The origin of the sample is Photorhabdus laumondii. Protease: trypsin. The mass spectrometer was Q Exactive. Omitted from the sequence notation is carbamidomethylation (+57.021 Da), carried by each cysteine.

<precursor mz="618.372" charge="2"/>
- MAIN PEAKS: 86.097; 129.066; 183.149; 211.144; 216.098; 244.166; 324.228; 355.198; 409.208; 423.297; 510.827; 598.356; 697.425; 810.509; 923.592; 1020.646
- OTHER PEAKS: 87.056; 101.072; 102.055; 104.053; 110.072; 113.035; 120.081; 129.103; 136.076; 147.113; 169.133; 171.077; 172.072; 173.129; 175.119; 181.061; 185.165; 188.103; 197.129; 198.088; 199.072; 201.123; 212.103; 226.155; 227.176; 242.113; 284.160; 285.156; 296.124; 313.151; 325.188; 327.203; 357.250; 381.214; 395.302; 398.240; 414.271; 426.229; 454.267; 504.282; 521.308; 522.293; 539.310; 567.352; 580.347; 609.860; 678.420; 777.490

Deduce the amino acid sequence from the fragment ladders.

The 2+ precursor ion, m/z 618.372, has neutral mass 1234.729 Da.

y ladder, read from the C-terminal end, beginning with water plus a proton (19.018):
y1 147.113: +128.095 = K
y2 244.166: +97.053 = P
y3 357.250: +113.084 = L/I
y4 414.271: +57.021 = G
y6 598.356: +184.085 = a gap that could be P + S
y7 697.425: +99.069 = V
y8 810.509: +113.084 = L/I
y9 923.592: +113.083 = L/I
y10 1020.646: +97.054 = P
Taking the last y ion from MH+ leaves 215.09 = a gap that could be N + T, or Q + S

The b ladder begins at 1.007 (a proton) and is read from the N-terminus:
b2 216.098: +215.091 = a gap that could be N + T, or Q + S
b3 313.151: +97.053 = P

Reading, N- to C-terminus: <215.091>PLLV<184.085>GLPK (unresolved stretches are given as masses). Each L may be isoleucine.

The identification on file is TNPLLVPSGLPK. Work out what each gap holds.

TN weighs 215.091, for the gap of 215.091.
PS weighs 184.085, for the gap of 184.085.
Calculated mass 1234.729 Da; observed 1234.729 Da.

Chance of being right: 99%
Fragment matches:
- y1, 147.113
- y2, 244.166
- y3, 357.250
- y4, 414.271
- y6, 598.356
- y7, 697.425
- y8, 810.509
- y9, 923.592
- y10, 1020.646
- y10^2, 510.827
- b2, 216.098
- b3, 313.151
- y1-18, 129.103
- y2-18, 226.155
- y6-18, 580.347
- b2-18, 198.088
- b2-17, 199.072
- b3-17, 296.124
- b4-17, 409.208
- b5-18, 521.308
- b5-17, 522.293
- a2, 188.103
- a3, 285.156
- parent-17^2, 609.860
- internal-VP-28, 169.133
- internal-PL-28, 183.149
- internal-VP, 197.129
- internal-PL, 211.144
- internal-NP, 212.103
- internal-LL, 227.176
- internal-PSG, 242.113
- internal-VPS, 284.160
- internal-PLL, 324.228
- internal-NPL, 325.188
- internal-PSGL, 355.198
- internal-PLLV, 423.297
- L/I immonium, 86.097
- N immonium, 87.056